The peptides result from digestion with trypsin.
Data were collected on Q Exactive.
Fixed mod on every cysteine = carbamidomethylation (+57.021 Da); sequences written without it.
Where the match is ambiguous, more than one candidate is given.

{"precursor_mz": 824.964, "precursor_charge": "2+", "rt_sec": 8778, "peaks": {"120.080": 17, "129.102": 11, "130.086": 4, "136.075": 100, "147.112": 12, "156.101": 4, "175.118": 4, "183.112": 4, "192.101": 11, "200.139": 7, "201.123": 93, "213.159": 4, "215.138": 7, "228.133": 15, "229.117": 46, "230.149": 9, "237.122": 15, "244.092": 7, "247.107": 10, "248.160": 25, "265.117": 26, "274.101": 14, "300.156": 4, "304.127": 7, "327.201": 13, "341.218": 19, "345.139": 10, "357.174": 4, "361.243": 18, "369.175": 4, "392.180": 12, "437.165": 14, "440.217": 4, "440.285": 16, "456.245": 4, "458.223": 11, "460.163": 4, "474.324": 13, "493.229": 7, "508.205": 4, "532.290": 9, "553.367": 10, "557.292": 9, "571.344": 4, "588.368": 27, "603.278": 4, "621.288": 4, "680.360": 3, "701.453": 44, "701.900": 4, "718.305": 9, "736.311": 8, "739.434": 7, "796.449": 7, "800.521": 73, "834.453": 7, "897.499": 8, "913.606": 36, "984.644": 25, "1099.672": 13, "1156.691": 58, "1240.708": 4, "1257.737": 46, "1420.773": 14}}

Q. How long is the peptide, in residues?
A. Number of residues: 15.

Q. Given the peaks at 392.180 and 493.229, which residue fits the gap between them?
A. Between the peaks lies a gap of 101.049, matching threonine (T), for which the residue mass is 101.048.

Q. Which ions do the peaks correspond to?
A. 129.102 [y1-H2O]; 130.086 [y1-NH3]; 136.075 [imm. Y]; 147.112 [y1]; 200.139 [internal-LN-CO]; 201.123 [a2]; 213.159 [internal-IV]; 215.138 [internal-IT]; 228.133 [internal-LN]; 229.117 [b2]; 230.149 [y2-H2O]; 237.122 [internal-YT-CO]; 244.092 [internal-GDA]; 247.107 [internal-YT-H2O]; 248.160 [y2]; 265.117 [internal-YT]; 274.101 [internal-TGD]; 300.156 [internal-DAI]; 327.201 [internal-VLN]; 341.218 [internal-LNL]; 345.139 [internal-TGDA]; 357.174 [internal-GDAI]; 361.243 [y3]; 392.180 [b3]; 437.165 [internal-YTGD]; 440.285 [internal-IVLN]; 474.324 [y4]; 493.229 [b4]; 571.344 [y5-NH3]; 588.368 [y5]; 701.453 [y6]; 701.900 [y13-H2O^2]; 718.305 [b7-H2O]; 736.311 [b7]; 800.521 [y7]; 913.606 [y8]; 984.644 [y9]; 1099.672 [y10]; 1156.691 [y11]; 1240.708 [y12-NH3]; 1257.737 [y12]

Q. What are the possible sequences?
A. DIYTGDAIVLNLITK [high]

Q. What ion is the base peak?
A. mz=136.075; ion=imm. Y; description=the immonium ion of tyrosine

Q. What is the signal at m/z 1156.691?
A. Assignment for m/z 1156.691: y11, i.e. the last 11 residues (GDAIVLNLITK), charge 1+.

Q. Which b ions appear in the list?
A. b2, b3, b4 and b7.